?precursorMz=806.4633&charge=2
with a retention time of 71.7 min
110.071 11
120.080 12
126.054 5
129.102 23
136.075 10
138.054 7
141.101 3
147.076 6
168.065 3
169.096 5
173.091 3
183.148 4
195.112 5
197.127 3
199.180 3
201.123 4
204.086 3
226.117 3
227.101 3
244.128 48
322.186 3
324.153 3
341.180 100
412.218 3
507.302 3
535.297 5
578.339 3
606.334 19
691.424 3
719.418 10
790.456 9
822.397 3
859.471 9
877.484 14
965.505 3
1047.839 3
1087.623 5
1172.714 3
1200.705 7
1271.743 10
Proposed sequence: NGIIHALASPLLAPPQ (0.99)
PTMs: none; Calculated mass: 1610.9144 Da; Error: -1.5 ppm; Share of listed intensity explained: 77%; Bond coverage: 10 of 15; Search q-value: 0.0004; Taxon: Homo sapiens; Precursor neutral mass: 1610.912 Da; Stretches of unproven order: N1-H5, P10-L11
Fragment ions:
110.071 imm H
141.101 internal AP-CO
147.076 y1
169.096 internal AP
195.112 internal PP
226.117 y2-H2O
227.101 y2-NH3
244.128 y2
322.186 internal IHA
324.153 y3-NH3
341.180 y3
412.218 y4
507.302 a5
535.297 b5
578.339 a6
606.334 b6
691.424 a7
719.418 b7
790.456 b8
859.471 b9-H2O
877.484 b9
1087.623 b11
1172.714 a12
1200.705 b12
1271.743 b13

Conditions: Sample origin: Homo sapiens. Recorded for this sample: material: tumor tissue; clinical group: clear cell renal cell carcinoma; extract: HLA class II peptides (Tü39 and L243 immunoprecipitation). Measurement was carried out with no protease digestion. The instrument in this experiment was LTQ Orbitrap; ions were fragmented by HCD.